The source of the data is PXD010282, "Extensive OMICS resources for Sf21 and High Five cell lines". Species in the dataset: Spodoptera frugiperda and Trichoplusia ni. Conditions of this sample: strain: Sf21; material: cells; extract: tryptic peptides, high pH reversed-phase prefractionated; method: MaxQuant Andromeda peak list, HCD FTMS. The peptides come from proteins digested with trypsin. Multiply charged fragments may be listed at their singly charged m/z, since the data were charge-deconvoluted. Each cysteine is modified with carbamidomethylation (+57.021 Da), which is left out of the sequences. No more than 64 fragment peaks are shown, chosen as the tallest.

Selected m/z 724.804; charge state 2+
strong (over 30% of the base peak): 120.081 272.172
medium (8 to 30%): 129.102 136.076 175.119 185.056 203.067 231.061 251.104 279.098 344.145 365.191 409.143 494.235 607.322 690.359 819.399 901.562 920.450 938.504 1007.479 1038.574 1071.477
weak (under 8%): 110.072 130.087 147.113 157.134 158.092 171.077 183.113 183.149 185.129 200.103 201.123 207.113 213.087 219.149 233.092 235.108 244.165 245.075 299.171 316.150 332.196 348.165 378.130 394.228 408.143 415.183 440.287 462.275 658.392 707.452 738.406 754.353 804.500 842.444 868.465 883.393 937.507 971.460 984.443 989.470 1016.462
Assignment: DDFSTEM(ox)LEW(kyn)R (fairly high)
Mods: oxidation on M7 and oxidation to kynurenine on W10; Elemental formula: C61H89N15O24S; Calculated mass: 1447.5926 Da; Matched intensity: 45%; From protein: Thioredoxin domain-containing protein 9 (LOC118281199, A0A2H1WGX7); Residues the ladder does not order: none
Matched peaks: 120.081 (imm. F); 1007.479 (y8-CH4SO); 175.119 (y1); 920.450 (y7-CH4SO); 231.061 (b2); 365.191 (y2); 819.399 (y6-CH4SO); 690.359 (y5-CH4SO); 203.067 (a2); 494.235 (y3); 607.322 (y4); 1071.477 (y8); 754.353 (y5); 984.443 (y7); 348.165 (y2-NH3); 883.393 (y6); 378.130 (b3); 158.092 (y1-NH3)